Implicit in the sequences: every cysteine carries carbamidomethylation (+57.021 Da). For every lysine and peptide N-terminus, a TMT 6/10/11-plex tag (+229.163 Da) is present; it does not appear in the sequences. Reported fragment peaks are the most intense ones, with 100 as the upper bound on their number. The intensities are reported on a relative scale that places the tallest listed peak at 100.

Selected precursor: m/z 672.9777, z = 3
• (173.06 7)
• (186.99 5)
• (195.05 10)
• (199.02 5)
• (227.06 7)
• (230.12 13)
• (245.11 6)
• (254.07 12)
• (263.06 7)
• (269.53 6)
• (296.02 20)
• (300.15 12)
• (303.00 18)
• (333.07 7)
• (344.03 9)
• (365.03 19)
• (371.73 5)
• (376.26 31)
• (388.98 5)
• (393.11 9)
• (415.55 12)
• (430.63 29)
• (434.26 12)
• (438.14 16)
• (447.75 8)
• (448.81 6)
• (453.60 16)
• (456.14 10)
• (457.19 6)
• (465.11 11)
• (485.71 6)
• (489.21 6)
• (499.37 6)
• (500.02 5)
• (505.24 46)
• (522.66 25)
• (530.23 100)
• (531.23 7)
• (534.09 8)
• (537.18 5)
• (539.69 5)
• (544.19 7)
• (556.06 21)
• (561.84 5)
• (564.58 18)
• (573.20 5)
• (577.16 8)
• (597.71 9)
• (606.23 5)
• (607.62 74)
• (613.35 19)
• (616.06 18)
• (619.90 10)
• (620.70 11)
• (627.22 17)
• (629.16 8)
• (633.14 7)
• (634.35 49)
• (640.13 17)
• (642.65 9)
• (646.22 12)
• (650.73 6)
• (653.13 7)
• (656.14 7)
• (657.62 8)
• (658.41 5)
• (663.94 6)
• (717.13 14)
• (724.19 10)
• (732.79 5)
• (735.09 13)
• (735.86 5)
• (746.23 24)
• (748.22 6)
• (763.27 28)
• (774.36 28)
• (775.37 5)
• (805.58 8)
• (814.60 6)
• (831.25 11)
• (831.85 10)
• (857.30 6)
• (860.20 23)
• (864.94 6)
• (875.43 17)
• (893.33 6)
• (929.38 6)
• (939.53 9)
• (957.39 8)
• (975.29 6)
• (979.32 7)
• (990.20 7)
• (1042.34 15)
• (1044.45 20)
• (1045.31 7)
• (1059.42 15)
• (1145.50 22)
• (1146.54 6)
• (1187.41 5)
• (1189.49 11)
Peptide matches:
* GENPFTDS(+79.97)PEEEK	99%
Mods: phosphorylation on S8
Mass error: -0.9 ppm
Explained intensity: 34%
Cleavages seen: 8 of 12
Organism: Homo sapiens
Measured neutral mass: 2015.911 Da
Assignments: 376.26 (y1), 438.14 (b6²⁺), 505.24 (y2), 530.23 (b3), 531.23 (b3 13C), 573.20 (y8-H3PO4²⁺), 613.35 (y8-H2O²⁺), 627.22 (b4), 634.35 (y3), 763.27 (y4), 774.36 (b5), 775.37 (b5 13C), 875.43 (b6), 929.38 (y6-H3PO4), 1044.45 (y7-H3PO4), 1045.31 (y7-H3PO4 13C), 1059.42 (b8-H3PO4), 1145.50 (y8-H3PO4), 1146.54 (y8-H3PO4 13C)

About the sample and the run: The sample derives from Homo sapiens. Sample conditions: material: liver biopsy; clinical group: chronic hepatitis C virus infection; treatment: before and after direct-acting antiviral therapy mixed in TMT plex. Recorded on Orbitrap Fusion. Fragment tolerance: 0.5 m/z.